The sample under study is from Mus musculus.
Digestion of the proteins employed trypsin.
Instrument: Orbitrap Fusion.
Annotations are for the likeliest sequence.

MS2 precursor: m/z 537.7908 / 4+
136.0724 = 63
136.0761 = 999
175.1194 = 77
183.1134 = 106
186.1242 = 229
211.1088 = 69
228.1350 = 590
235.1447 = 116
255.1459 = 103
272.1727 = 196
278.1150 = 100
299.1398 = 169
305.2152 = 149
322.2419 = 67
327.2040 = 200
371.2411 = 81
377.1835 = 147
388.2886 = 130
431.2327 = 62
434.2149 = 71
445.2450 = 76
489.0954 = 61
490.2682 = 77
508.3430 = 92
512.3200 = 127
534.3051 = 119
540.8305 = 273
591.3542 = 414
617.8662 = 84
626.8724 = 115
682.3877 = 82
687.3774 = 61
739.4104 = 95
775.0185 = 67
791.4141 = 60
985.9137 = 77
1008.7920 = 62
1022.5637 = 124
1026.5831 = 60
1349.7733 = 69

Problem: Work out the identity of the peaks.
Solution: Y immonium (136.0761), y1 (175.1194), y3 2+ (186.1242), b2-NH3 (211.1088), b2 (228.1350), y2-NH3 (255.1459), y2 (272.1727), YN internal (278.1150), tag ion (305.2152), b3 (327.2040), y3 (371.2411), NVY internal (377.1835), b4 (490.2682), y6 2+ (512.3200), y4 (534.3051), y7 2+ (540.8305), y8 2+ (591.3542), y9-H2O 2+ (617.8662), y9 2+ (626.8724), y10-H2O 2+ (682.3877), y11-H2O 2+ (739.4104)

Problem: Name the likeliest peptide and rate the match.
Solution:
  INVYYNEATGGK(tmtpro)YVPR: very strong, 99%

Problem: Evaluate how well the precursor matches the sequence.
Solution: Using the theoretical m/z of 537.7907, one obtains an error of +0.2 ppm.